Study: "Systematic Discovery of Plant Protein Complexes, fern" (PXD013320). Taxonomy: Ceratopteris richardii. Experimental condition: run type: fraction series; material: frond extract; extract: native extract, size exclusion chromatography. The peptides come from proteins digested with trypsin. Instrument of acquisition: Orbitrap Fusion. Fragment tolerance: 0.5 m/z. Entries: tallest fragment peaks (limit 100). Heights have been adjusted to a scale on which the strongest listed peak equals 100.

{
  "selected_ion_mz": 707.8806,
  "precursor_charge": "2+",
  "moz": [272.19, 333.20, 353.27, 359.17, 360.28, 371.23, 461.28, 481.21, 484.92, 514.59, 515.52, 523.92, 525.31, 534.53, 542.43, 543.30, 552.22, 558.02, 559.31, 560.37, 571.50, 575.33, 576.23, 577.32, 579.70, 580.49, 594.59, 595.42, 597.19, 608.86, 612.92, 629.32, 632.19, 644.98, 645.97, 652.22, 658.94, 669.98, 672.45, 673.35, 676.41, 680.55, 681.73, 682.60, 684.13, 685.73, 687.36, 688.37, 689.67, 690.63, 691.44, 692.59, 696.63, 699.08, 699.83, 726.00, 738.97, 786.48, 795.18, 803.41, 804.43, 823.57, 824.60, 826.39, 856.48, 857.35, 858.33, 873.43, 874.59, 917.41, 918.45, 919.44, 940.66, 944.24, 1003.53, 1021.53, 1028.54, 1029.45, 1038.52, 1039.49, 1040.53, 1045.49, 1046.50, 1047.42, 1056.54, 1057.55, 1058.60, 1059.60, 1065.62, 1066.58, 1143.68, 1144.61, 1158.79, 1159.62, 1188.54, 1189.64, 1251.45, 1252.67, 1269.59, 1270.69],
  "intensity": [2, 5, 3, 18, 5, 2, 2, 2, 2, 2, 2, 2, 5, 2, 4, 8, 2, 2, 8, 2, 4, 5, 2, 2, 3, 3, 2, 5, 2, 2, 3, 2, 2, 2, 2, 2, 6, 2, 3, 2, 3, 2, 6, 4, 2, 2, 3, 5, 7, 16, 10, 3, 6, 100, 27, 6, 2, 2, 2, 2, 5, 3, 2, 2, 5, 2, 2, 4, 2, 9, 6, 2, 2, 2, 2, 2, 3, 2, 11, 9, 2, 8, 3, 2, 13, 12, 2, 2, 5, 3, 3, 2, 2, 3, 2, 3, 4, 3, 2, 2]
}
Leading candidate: LIEDASNITVSPR
Confidence: 0.99
Mods: none
Elemental formula: C60H103N17O22
Precursor error: +0.2 ppm
Bond coverage: 7 of 12
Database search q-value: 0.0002
Order not fixed by the main ion series: E3-A5, T9-V10, P12-R13
Peak annotations: 359.17 is y3; 360.28 is y3 M+1; 559.31 is y5; 560.37 is y5 M+1; 672.45 is y6; 699.08 is precursor-H2O++; 786.48 is y7; 873.43 is y8; 874.59 is y8 M+1; 1038.52 is b10-H2O; 1056.54 is b10; 1143.68 is b11; 1144.61 is b11 M+1; 1188.54 is y11